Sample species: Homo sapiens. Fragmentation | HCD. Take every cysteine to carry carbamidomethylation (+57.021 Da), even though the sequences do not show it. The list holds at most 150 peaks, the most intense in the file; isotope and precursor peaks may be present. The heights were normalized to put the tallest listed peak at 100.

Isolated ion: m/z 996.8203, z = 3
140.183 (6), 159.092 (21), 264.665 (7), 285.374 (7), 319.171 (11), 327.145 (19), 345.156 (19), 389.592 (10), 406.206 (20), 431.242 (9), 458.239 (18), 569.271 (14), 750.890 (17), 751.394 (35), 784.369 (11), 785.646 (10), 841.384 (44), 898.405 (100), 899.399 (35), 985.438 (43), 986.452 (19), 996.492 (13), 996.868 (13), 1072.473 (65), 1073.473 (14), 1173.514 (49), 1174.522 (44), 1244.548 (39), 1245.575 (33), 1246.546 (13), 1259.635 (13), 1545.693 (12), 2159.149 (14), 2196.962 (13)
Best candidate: GTWLSASDLTNIAIGMLATSSGGSQYSGSR
Assignment confidence: probable
Modifications: none | Molecular formula: C126H202N36O46S | Theoretical neutral mass: 2987.4295 Da | Precursor mass error: +3.2 ppm | Share of listed intensity explained: 69% | Backbone bonds with an ion: 14 of 29 | Protein match: Transcription factor Dp family member 3 (TFDP3, Q5H9I0) | Location: 350-379 | Taxon: Homo sapiens | Neutral mass: 2987.439 Da | Residues whose order the peaks leave open: G1-W3, S5-I12, A13-I14, G15-L17, S24-Q25, G28-R30
Ion assignments: [(898.405, "y(9)"), (1072.473, "y(11)"), (1173.514, "y(12)"), (1174.522, "y(12) 13C"), (841.384, "y(8)"), (985.438, "y(10)"), (1244.548, "y(13)"), (159.092, "imm. W"), (406.206, "y(4)"), (327.145, "b(3)-H2O"), (345.156, "b(3)"), (458.239, "b(4)"), (569.271, "y(5)"), (1073.473, "y(11) 13C"), (1259.635, "b(12)"), (1545.693, "y(16)"), (319.171, "y(3)"), (784.369, "y(7)")]